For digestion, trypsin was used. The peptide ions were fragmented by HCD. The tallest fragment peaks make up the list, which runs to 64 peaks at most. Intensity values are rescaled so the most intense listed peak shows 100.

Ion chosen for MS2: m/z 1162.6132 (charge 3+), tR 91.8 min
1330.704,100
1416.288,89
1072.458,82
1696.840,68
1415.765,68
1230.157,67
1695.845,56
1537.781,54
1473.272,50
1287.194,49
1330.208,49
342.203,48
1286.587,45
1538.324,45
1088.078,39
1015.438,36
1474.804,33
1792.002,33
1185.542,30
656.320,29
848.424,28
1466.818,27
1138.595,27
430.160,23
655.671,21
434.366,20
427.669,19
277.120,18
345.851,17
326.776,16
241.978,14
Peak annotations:
342.203 → b3
656.320 → b6
848.424 → y15++
1015.438 → y8
1072.458 → y9
1088.078 → y19++
1185.542 → y10
1286.587 → y11
1287.194 → y23++
1330.704 → y24++
1415.765 → y26++
1473.272 → y27++
1538.324 → b29-H2O++
1695.845 → y15
1696.840 → y15 M+1
Hits:
1. IDLAQDGLSIAN[Deamidated]VRPLIPQALTIGGEYIC[Carbamidomethyl]SMR (long shot, 35%)
2. something unlisted (likely, 65%)
Neutral mass: 3484.818 Da